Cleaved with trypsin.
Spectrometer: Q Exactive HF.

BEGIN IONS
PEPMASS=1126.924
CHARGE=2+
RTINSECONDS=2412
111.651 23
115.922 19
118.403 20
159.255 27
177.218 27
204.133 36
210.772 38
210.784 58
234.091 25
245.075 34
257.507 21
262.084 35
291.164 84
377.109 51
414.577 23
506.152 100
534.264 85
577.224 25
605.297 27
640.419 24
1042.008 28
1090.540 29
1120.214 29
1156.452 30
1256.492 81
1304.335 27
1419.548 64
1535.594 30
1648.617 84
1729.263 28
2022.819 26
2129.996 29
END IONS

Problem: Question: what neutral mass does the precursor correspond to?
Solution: Computed: 2251.833 Da. Method: (m/z − 1.00728) × 2.

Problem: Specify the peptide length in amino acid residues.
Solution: Residue count: 19.

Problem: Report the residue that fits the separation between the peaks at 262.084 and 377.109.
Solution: The step is 115.025; aspartate (D) has residue mass 115.027 and matches it.

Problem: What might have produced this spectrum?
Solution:
* C[Carbamidomethyl]TDEVNDYTC[Carbamidomethyl]TC[Carbamidomethyl]EAGWSGK - 90%

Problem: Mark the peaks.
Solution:
y2	204.133
a2	234.091
int(DE)	245.075
b2	262.084
y3	291.164
b3	377.109
b4	506.152
y5	534.264
y6	605.297
y11	1256.492
y12	1419.548
y14	1648.617

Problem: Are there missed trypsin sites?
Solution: None.

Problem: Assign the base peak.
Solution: Identity of m/z 506.152: b4 - the first 4 residues (CTDE), charge 1+.

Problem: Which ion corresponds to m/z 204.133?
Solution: At m/z 204.133 the ion is y2, which denotes the last 2 residues (GK), charge 1+.